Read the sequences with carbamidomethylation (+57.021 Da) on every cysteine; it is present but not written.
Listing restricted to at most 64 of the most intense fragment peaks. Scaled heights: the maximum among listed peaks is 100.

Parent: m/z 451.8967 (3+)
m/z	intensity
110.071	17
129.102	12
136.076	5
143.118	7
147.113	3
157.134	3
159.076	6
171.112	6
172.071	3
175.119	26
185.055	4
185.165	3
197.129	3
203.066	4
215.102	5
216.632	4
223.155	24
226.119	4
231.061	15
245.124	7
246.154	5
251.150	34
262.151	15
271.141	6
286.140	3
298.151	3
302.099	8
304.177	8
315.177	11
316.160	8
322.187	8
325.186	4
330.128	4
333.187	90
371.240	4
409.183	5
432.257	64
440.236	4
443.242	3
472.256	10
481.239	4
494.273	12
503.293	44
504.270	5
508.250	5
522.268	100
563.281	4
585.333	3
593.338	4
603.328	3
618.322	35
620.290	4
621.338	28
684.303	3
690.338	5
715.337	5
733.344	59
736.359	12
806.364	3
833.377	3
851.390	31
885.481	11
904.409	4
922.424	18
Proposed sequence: HIAEAVDDAVASR
Match probability: 99%
Formula: C56H92N18O21
Bonds covered: 11 of 12
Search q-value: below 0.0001
From protein: Histidine kinase group protein (SMACR_06862, A0A8S8ZS17)
Protein's organism: Sordaria macrospora
Precursor neutral mass: 1352.668 Da
Residues the ladder does not order: H1-I2
Annotated peaks:
110.071 → immonium H
143.118 → AV-CO internal
159.076 → AS internal
171.112 → AV internal
175.119 → y1
203.066 → DD-CO internal
215.102 → VD internal
216.632 → y4^2+
223.155 → a2
226.119 → b4^2+
231.061 → DD internal
245.124 → y2-NH3
251.150 → b2
262.151 → y2
286.140 → AVD internal
302.099 → DDA internal
304.177 → b3-H2O
315.177 → y3-H2O
316.160 → y3-NH3
322.187 → b3
330.128 → VDD internal
333.187 → y3
432.257 → y4
494.273 → a5
503.293 → y5
522.268 → b5
593.338 → a6
603.328 → b6-H2O
618.322 → y6
621.338 → b6
715.337 → y7-H2O
733.344 → y7
736.359 → b7
833.377 → b8-H2O
851.390 → b8
904.409 → b9-H2O
922.424 → b9

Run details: The sample derives from Sordaria macrospora. Conditions of this sample: strain: R19027 (wild type); genotype: wild type; genome: PRJNA391581; material: mycelium; time: 7 days; medium: BMM liquid medium; method: trypsin digestion, pH 8. For digestion, trypsin was used.